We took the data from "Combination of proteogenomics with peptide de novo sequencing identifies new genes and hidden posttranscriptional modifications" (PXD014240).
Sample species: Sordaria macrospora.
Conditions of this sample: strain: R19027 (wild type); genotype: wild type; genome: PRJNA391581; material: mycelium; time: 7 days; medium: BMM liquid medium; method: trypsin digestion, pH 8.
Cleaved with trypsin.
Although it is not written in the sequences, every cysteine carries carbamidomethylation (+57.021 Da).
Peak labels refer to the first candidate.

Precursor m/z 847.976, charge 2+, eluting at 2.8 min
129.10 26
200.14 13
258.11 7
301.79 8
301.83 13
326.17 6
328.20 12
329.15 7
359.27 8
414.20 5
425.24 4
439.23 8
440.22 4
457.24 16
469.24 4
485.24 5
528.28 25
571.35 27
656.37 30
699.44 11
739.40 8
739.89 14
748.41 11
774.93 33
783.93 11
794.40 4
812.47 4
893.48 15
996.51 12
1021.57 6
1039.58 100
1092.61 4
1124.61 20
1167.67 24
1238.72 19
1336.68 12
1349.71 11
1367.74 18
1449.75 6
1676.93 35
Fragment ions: 129.10 (y1-H2O) | 200.14 (b2) | 258.11 (int QE) | 326.17 (int PDL) | 328.20 (b3) | 329.15 (int QEA) | 359.27 (y3) | 425.24 (b8-H2O^2) | 439.23 (b4-H2O) | 440.22 (b4-NH3) | 457.24 (b4) | 469.24 (int KPNE) | 528.28 (b5) | 571.35 (y5) | 656.37 (b6) | 699.44 (y6) | 739.40 (y13-H2O^2) | 739.89 (y13-NH3^2) | 748.41 (y13^2) | 774.93 (b14^2) | 812.47 (y14^2) | 996.51 (b9) | 1021.57 (y9-H2O) | 1039.58 (y9) | 1124.61 (b10) | 1167.67 (y10) | 1238.72 (y11) | 1336.68 (b12) | 1367.74 (y12)
Proposed sequence: AKQEAKPNEKPDLVK
Estimated confidence: 99%
Mods: none
Elemental formula: C74H127N21O24
Theoretical neutral mass: 1693.9363 Da
Cleavages seen: 10 of 14
Measured neutral mass: 1693.937 Da